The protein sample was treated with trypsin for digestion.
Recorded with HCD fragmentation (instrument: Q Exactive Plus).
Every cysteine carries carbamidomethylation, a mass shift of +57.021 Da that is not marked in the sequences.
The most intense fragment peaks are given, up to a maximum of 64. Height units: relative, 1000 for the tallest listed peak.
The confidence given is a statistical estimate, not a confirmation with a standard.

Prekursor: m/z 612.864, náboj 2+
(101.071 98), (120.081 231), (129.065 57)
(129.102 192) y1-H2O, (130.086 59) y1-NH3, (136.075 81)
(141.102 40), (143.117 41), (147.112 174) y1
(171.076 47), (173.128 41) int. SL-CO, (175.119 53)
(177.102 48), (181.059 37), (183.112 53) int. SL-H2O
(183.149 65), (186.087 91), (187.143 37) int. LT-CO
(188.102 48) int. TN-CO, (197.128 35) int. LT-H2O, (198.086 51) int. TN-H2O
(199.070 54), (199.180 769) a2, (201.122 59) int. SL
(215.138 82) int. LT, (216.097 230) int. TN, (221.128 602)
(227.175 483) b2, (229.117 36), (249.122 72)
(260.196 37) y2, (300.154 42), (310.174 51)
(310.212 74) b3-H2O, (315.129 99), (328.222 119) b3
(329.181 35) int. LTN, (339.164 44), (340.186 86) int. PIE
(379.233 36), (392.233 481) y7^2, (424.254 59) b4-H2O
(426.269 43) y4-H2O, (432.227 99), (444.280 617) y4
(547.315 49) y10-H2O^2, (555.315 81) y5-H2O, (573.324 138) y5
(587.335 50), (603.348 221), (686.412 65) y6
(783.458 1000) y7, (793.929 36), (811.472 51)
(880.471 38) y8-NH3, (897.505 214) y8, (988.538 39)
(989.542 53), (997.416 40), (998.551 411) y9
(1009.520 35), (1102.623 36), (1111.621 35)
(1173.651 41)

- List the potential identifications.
  LLTNPIEPSLK (99%)

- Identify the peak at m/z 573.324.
  m/z 573.324 is assigned as y5, that is, the last 5 residues (EPSLK), charge 1+.

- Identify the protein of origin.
  rhamnogalacturonan endolyase (AXG93_531s1100, A0A176VNZ0), residues 179 to 189 (shared; other genes: 2).

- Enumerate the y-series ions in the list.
  y1, y2, y4, y5, y6, y7, y8 and y9.

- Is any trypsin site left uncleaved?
  No.